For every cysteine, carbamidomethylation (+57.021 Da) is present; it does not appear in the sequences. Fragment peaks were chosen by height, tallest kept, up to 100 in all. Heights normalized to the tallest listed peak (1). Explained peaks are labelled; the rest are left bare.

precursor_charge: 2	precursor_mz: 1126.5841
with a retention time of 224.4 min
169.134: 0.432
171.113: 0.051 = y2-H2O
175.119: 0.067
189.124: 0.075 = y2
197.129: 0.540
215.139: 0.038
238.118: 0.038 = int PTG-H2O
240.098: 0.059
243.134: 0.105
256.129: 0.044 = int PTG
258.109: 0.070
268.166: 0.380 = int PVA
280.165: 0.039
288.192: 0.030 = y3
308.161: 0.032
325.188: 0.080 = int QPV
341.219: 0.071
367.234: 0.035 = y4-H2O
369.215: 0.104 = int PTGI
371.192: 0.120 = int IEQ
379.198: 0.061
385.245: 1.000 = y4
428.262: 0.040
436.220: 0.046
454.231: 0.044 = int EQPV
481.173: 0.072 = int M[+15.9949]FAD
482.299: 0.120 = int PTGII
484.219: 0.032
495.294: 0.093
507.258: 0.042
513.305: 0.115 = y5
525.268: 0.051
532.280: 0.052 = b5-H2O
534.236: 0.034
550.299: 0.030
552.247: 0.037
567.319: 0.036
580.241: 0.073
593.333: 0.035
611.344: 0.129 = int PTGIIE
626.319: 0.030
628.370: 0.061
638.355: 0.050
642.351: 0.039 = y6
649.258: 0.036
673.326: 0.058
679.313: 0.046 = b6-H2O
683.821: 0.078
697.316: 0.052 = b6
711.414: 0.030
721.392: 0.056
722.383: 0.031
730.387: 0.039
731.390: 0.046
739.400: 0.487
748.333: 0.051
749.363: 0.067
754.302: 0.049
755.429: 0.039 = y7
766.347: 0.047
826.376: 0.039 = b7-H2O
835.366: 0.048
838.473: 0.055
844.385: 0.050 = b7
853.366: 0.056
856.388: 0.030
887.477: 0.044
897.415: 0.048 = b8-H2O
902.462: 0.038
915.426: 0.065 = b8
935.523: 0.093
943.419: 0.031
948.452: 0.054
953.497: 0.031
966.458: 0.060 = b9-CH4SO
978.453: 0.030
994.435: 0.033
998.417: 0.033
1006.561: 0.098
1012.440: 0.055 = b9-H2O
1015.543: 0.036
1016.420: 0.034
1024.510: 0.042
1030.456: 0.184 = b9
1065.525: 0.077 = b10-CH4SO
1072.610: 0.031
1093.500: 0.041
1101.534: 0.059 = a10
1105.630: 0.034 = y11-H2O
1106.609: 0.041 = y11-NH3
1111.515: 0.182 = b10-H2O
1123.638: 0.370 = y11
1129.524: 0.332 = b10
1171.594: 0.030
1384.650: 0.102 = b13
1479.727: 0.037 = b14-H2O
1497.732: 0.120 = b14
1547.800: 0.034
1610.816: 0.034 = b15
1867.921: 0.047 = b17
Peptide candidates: {"YLSSVM[+15.9949]FADVPTGIIEQPVAV": "99%"}
Formula: C103H162N22O32S
Bond coverage: 12 of 20
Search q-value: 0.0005

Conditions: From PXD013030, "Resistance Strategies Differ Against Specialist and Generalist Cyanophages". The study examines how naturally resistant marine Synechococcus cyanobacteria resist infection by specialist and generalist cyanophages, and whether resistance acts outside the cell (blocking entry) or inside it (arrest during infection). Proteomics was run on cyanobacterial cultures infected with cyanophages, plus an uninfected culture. Conditions of this sample: organism: Synechococcus; treatment: cyanophage infection. The proteins were cleaved with trypsin. The instrument in this experiment was Q Exactive; ions were fragmented by HCD.